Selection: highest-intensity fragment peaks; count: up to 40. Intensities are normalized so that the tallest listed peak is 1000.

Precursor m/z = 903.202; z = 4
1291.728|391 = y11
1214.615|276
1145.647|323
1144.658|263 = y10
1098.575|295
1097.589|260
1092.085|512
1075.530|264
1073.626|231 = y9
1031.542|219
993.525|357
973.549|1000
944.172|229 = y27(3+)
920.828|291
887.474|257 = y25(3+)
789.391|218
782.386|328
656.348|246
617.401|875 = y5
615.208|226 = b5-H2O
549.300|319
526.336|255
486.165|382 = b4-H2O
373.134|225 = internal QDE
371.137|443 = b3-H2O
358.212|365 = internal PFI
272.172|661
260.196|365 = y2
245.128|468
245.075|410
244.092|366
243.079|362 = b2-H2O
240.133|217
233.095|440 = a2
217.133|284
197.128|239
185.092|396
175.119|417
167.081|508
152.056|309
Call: EMQDEFAVASQNKAEAAQNAGKFADEIVPFIIK
How sure: 0.60

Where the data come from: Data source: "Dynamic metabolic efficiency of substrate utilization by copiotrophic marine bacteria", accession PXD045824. The study covers Alteromonas macleodii and Ruegeria pomeroyi DSS-3. Recorded for this sample: strain: DSS-3; material: cells; medium: glucose + acetate. For digestion, trypsin was used. Instrument | Orbitrap Fusion.